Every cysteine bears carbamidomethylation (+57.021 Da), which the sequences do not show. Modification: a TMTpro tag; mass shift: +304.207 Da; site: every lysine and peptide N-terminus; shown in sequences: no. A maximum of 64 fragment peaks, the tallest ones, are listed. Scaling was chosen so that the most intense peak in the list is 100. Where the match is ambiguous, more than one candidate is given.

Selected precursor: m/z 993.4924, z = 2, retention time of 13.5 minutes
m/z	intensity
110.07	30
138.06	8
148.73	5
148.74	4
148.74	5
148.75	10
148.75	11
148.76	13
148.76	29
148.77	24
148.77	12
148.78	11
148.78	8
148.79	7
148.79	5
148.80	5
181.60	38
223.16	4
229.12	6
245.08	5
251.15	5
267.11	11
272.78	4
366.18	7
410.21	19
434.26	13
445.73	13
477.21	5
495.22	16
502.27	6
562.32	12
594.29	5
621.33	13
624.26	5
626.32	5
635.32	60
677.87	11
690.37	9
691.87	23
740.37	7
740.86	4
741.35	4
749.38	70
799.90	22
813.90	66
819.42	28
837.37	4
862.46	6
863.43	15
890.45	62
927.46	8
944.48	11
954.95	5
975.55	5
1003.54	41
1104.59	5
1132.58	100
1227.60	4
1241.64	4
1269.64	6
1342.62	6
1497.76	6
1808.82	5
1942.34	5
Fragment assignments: imm(H) at 110.07; int HI-CO at 223.16; int ID at 229.12; int DE at 245.08; int HI at 251.15; int EH at 267.11; int HID at 366.18; b(1) at 434.26; int EHID at 495.22; b(2) at 562.32; b(8)-H2O^2 at 626.32; b(8)^2 at 635.32; b(3) at 690.37; b(9)^2 at 691.87; b(10)-H2O^2 at 740.37; b(10)-NH3^2 at 740.86; b(10)^2 at 749.38; b(11)^2 at 813.90; b(4) at 819.42; y(7)-NH3 at 837.37; a(5) at 862.46; b(12)^2 at 863.43; b(5) at 890.45; b(13)^2 at 927.46; a(6) at 975.55; b(6) at 1003.54; a(7) at 1104.59; b(7) at 1132.58; a(8) at 1241.64; b(8) at 1269.64; b(10) at 1497.76
Likeliest peptide: EQQEAIEHIDEVQN - 0.99
Modified residues: only the fixed ones | Molecular formula: C77[13C]7H133N21[15N]2O32 | Calculated monoisotopic mass: 1984.9663 Da | Share of listed intensity explained: 66% | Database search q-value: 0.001 | Measured neutral mass: 1984.970 Da | Termini: one end was not made by the enzyme | Order taken from the database: none

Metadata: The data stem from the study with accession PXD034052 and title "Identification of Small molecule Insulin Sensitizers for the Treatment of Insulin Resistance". Sample source (organism): Mus musculus. The study develops a luminescence-based high-throughput assay for GLUT4 translocation and identifies a small-molecule insulin sensitizer that acts through Unc119 proteins, independently of PPAR. Proteomics samples were TMTpro 16-plex labelled, pooled and fractionated, so each run holds a mix of conditions. Experimental condition: multiplex: pooled TMTpro-16plex channels of mixed experimental conditions. Digestion protease: trypsin. How were the spectra acquired? On Orbitrap Eclipse, using HCD.